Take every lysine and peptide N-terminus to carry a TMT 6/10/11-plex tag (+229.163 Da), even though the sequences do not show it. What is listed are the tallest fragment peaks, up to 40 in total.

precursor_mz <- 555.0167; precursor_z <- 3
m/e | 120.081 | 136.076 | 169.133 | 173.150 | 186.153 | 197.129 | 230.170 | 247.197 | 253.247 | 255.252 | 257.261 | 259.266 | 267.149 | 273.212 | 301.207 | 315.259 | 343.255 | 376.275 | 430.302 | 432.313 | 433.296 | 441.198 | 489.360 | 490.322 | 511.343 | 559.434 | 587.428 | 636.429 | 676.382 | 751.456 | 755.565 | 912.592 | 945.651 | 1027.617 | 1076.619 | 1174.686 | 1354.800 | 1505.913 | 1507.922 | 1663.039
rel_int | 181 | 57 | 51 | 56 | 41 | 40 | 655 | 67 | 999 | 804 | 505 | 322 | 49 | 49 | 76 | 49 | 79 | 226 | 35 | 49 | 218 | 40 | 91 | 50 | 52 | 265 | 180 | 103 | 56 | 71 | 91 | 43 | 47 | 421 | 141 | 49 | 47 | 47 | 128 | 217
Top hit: KPVEDFLK
Conf.: 99%
Mods: only the fixed ones | Molecular formula: C70[13C]12H134N13[15N]3O19 | Mass error: -2.5 ppm | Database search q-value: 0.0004 | Source protein: Complex III subunit II (KIW84_070535, A0A9D4VI25) | Protein's organism: Pisum sativum | Precursor neutral mass: 1662.028 Da | Order not fixed by the main ion series: P2-E4
Labelled peaks: 120.081 is immonium F, 230.170 is whole tag, 376.275 is y1, 441.198 is int. PVED, 489.360 is y2, 559.434 is a1, 587.428 is b1, 636.429 is y3, 751.456 is y4, 912.592 is b4, 1027.617 is b5, 1076.619 is y7, 1174.686 is b6, 1663.039 is p

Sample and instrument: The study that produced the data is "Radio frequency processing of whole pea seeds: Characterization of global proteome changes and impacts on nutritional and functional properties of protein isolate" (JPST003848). Sample from Lathyrus oleraceus subsp. oleraceus. Sample details: material: seed protein isolate. Proteins were cut into peptides with trypsin. Which instrument? Q Exactive.